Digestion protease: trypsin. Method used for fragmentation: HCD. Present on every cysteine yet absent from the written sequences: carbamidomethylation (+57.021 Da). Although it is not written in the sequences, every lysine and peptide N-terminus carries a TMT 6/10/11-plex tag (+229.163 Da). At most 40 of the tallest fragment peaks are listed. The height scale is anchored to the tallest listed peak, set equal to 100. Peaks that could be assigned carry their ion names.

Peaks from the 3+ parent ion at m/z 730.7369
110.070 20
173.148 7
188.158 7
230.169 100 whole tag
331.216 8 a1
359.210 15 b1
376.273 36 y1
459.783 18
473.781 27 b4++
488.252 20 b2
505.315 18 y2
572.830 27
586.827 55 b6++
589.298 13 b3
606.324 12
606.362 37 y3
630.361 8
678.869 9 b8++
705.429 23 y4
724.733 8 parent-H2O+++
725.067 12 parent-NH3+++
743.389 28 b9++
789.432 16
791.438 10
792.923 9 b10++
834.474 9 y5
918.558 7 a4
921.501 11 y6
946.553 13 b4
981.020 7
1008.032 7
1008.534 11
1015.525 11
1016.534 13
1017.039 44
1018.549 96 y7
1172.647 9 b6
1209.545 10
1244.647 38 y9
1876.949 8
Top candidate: EETKPEPSEVTEK
Probability correct: 99%
Competing matches: none in contention
Calculated monoisotopic mass: 2189.2036 Da | Precursor mass error: -6.7 ppm | Cleavages seen: 11 of 12 | Residues whose order the peaks leave open: P5-E6